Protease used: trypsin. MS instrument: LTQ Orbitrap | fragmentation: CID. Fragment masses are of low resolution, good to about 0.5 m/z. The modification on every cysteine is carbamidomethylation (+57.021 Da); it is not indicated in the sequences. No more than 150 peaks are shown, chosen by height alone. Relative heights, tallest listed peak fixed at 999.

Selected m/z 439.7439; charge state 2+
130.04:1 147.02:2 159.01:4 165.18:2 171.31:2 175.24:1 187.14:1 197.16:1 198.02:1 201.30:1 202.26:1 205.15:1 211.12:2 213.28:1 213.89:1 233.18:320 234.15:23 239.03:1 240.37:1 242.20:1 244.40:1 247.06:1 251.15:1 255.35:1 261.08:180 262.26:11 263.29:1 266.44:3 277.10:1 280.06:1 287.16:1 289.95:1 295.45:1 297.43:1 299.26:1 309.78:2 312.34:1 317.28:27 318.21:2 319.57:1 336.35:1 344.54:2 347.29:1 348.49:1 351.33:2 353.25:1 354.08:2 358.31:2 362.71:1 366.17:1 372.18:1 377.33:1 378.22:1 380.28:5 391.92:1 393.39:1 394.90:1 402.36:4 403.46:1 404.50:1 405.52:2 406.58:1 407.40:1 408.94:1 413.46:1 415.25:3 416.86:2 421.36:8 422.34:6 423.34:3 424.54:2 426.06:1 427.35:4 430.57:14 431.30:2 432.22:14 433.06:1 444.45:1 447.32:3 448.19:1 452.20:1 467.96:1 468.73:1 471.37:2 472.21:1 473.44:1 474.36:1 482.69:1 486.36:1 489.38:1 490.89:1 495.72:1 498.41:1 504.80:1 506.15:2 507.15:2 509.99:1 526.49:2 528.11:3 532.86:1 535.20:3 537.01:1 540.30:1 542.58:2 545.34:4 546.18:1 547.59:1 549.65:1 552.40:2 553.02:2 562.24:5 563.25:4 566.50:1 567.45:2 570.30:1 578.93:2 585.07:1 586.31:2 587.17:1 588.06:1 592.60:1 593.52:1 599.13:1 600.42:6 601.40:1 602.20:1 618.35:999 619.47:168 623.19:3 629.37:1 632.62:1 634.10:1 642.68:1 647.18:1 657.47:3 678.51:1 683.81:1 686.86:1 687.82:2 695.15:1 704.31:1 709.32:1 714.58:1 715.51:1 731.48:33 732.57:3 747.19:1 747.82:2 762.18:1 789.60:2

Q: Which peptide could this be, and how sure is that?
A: FIWDGLK
Match confidence: confident

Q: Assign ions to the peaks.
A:
ion	m/z
a2	233.18
b2	261.08
y3	317.28
y5	618.35
y6	731.48
y6 iso1	732.57

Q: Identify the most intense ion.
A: You are looking at y5 at m/z 618.35, which corresponds to the last 5 residues (WDGLK), charge 1+.